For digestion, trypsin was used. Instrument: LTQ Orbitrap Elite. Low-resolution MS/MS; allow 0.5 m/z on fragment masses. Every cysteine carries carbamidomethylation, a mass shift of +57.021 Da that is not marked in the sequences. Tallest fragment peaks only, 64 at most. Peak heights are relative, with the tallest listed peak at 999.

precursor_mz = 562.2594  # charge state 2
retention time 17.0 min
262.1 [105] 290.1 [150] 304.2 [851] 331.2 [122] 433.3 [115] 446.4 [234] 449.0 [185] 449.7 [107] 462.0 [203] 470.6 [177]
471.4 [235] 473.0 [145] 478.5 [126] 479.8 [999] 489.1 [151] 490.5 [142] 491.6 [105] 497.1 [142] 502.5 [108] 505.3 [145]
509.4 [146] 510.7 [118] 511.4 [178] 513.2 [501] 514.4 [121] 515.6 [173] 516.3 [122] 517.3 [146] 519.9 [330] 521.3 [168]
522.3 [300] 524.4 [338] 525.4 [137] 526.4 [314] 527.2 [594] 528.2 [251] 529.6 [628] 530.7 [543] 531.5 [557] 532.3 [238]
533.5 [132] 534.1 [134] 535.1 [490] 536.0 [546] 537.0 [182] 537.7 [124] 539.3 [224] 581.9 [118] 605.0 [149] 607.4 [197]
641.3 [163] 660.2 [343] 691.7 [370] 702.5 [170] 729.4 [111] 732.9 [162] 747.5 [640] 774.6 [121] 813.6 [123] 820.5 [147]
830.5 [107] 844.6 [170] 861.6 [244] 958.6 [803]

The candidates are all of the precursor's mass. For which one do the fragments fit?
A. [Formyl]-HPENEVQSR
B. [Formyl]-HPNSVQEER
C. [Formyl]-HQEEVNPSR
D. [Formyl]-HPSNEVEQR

B
b and y ions that find a matching peak: 5 for A, 9 for B, 5 for C and 6 for D.

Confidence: probable
Ions assigned:
y2: 304.2
y3: 433.3
y8 2+: 479.8
y5: 660.2
y6: 747.5
b7: 820.5
y7: 861.6
y8: 958.6